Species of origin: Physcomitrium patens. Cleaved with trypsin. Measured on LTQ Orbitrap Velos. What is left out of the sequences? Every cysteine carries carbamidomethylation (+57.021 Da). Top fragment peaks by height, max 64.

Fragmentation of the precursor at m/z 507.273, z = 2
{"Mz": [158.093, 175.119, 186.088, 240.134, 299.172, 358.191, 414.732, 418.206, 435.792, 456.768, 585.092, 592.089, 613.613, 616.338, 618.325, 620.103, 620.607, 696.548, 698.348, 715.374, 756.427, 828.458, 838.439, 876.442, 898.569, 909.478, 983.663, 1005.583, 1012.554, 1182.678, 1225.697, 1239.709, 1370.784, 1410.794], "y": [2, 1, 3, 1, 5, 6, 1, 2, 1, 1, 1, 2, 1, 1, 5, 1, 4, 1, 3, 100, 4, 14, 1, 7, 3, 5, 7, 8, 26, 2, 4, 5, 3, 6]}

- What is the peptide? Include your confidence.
    NALPDLQSR, strong, 95%

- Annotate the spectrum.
    175.119 y1+
  618.325 y5+
  715.374 y6+
  358.191 y6++
  828.458 y7+
  414.732 y7++
  186.088 b2+
  299.172 b3+
  698.348 y6-NH3+
  158.093 a2+

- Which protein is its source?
  EF-hand domain-containing protein (LOC112273614, A9U4U2), residues 17 to 25.

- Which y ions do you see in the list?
  y1, y5, y6 and y7.

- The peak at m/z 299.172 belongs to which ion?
  m/z 299.172: b3+, the first 3 residues (NAL), charge 1+.